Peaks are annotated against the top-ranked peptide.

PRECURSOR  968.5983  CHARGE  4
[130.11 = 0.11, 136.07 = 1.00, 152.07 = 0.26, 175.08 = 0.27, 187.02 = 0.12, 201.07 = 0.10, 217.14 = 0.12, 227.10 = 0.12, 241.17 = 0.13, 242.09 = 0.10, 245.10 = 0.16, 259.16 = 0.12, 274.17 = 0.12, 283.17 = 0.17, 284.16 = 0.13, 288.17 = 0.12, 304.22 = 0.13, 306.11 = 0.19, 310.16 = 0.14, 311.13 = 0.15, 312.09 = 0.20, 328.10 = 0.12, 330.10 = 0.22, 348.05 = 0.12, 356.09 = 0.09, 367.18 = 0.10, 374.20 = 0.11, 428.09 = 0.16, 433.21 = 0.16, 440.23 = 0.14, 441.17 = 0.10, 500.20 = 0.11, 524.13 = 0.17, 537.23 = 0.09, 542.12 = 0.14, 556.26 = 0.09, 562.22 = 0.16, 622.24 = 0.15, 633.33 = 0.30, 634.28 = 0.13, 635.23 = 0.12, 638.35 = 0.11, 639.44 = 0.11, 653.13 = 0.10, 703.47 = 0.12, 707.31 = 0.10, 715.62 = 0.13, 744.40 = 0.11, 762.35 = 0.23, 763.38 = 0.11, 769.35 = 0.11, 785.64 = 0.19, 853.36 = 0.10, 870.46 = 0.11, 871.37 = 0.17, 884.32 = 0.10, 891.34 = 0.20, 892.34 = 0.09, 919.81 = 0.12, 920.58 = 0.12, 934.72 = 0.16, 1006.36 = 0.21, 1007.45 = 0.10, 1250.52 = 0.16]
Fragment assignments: none
Rank 1: no confident match
Observed mass: 3870.364 Da

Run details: Taxonomy: Mus musculus. MS/MS acquired on Orbitrap Fusion Lumos. The fragment scans are low resolution (about ±0.5 m/z).